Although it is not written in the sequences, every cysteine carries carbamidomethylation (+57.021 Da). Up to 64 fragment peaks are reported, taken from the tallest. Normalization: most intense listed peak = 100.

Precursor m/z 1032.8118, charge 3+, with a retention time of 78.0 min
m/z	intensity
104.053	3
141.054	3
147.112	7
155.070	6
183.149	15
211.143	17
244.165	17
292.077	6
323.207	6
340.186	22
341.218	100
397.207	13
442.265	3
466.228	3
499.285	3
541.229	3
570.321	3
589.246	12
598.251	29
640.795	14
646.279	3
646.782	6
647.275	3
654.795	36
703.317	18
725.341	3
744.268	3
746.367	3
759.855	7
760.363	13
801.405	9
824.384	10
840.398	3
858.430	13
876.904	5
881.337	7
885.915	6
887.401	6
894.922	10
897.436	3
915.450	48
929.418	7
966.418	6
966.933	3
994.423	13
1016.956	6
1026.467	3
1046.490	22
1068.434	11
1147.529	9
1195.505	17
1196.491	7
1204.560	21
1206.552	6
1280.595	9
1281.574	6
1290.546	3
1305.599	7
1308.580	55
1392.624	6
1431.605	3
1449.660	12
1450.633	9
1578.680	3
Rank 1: MCSLHDHLSNLPLEGSTGTMGGGSSAGTPPK
Certainty: 99%
Mods: only the fixed ones
Elemental formula: C127H206N38O46S3
Precursor error: +0.8 ppm
Explained intensity: 83%
Bonds covered: 24 of 30
Protein's organism: Homo sapiens
Neutral mass: 3095.414 Da
Order not fixed by the main ion series: M1-C2, S3-D6, G23-S25
Peak assignments: y1+ (147.112) | y2+ (244.165) | y3+ (341.218) | y4+ (442.265) | y5+ (499.285) | y6+ (570.321) | y9+ (801.405) | y10+ (858.430) | y11+ (915.450) | y12+ (1046.490) | y13+ (1147.529) | y14+ (1204.560) | y15+ (1305.599) | y16+ (1392.624) | y17+ (1449.660) | y17++ (725.341) | y18+ (1578.680) | y20++ (894.922) | b2+ (292.077) | b6+ (744.268) | b7+ (881.337) | b8+ (994.423) | b9++ (541.229) | b10+ (1195.505) | b10++ (598.251) | b11+ (1308.580) | b11++ (654.795) | b12++ (703.317) | b13++ (759.855) | b14++ (824.384) | y3-H2O+ (323.207) | y11-H2O+ (897.436) | y20-H2O++ (885.915) | b10-H2O++ (589.246) | b11-NH3++ (646.279) | b16-H2O++ (887.401) | b18-NH3++ (966.933) | b19-H2O++ (1016.956) | internal LP-CO (183.149) | internal LP (211.143) | internal PLE (340.186) | internal PLEG (397.207) | immonium M (104.053)

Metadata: Taxonomy: Homo sapiens. The sample: material: ejaculated spermatozoa. The peptides come from proteins digested with trypsin. The data were collected using HCD fragmentation.